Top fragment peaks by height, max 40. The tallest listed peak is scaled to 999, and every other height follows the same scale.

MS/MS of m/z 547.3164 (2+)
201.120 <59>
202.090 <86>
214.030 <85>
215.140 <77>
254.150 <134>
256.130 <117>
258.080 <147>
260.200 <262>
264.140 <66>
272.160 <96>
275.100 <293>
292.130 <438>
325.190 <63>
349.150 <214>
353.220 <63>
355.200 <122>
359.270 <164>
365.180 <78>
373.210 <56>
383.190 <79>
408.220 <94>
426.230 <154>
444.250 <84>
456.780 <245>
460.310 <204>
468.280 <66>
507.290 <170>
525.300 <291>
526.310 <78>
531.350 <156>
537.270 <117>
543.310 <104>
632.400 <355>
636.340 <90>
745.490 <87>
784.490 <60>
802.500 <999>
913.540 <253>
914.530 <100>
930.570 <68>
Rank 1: YQGLTATVLK
ID confidence: confident
Mods: none
Elemental formula: C50H84N12O15
Calculated monoisotopic mass: 1092.6179 Da
Matched intensity: 64%
Cleavages seen: 8 of 9
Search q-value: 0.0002
Fragment ions:
internal-LT 215.140
internal-GLT-H2O 254.150
y2 260.200
internal-GLT 272.160
b2-NH3 275.100
b2 292.130
b3 349.150
y3 359.270
internal-TATV 373.210
y9-H2O²⁺ 456.780
y4 460.310
y5 531.350
y6 632.400
y7 745.490
y8-H2O 784.490
y8 802.500
y9-NH3 913.540
y9 930.570

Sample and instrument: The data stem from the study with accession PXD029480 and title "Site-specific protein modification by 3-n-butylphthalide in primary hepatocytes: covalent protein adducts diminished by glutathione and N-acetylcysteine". The sample analysed here came from Rattus norvegicus. Proteins were proteolysed with trypsin. The instrument used was Q Exactive HF-X.